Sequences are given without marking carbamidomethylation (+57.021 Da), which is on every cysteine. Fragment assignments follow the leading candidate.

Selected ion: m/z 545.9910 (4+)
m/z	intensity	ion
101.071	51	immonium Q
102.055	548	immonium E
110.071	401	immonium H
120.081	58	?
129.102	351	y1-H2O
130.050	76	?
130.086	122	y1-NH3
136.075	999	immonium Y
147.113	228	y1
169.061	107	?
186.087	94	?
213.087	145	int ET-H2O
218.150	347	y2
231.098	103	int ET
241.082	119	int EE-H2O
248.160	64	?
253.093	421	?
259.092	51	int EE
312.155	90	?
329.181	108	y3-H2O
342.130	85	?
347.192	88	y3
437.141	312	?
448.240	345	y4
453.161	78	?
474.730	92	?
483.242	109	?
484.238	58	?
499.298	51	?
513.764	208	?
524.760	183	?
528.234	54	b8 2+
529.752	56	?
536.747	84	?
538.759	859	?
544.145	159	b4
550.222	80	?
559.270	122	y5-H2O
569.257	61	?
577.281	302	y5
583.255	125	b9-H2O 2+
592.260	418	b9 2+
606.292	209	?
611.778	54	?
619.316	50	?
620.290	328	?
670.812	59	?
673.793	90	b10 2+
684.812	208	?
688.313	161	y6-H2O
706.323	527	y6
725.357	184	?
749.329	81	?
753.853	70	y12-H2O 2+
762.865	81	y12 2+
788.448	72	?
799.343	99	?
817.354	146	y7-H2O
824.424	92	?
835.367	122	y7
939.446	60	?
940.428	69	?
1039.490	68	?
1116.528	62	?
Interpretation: H[Oxidation]DCDLLREQYEEETEAK, 0.30

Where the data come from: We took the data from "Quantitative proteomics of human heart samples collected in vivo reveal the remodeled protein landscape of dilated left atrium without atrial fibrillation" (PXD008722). The sample derives from Homo sapiens. Sample details: material: right atrium biopsy; clinical group: mitral valve regurgitation; fraction: 5. The protease here was trypsin. These are HCD spectra acquired on Q Exactive.